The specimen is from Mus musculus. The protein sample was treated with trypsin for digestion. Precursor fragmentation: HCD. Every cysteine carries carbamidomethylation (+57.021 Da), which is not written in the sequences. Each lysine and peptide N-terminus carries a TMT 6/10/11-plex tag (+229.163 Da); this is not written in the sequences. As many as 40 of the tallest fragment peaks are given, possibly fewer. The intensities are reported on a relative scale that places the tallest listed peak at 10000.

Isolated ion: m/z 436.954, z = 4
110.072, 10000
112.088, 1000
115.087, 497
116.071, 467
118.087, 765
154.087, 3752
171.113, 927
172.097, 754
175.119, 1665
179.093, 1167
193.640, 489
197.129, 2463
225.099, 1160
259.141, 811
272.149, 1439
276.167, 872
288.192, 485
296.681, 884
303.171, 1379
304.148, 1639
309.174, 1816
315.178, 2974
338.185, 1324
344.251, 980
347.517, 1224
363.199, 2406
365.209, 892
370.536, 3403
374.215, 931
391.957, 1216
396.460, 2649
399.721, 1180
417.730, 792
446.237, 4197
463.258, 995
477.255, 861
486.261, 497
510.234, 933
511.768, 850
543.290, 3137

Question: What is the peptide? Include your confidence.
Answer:
1) RHSHSHS(+79.97)PM(+15.99)STR 85%
2) RHS(+79.97)HSHSPM(+15.99)STR 10%
The peaks do not settle the modification site.

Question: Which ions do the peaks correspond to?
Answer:
immonium H: 110.07
immonium R-NH3: 112.09
y1: 175.12
b1 2+: 193.64
y2-NH3: 259.14
y5-CH4SO 2+: 272.15
y2: 276.17
b3-H2O 2+: 296.68
y5 2+: 304.15
y3: 363.20
b4-H2O 2+: 365.21
b4 2+: 374.22
b5 2+: 417.73
y4-CH4SO: 446.24
b6-H2O 2+: 477.26
b6 2+: 486.26
y4: 510.23
y5-CH4SO: 543.29

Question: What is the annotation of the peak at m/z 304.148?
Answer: The peak at m/z 304.148 is the ion y5 2+, which here means the last 5 residues (PMSTR), charge 2+.

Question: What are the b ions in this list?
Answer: b1, b4, b5 and b6.

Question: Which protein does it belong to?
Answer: Transformer-2 protein homolog beta (Tra2b, P62996), residues 93 to 104.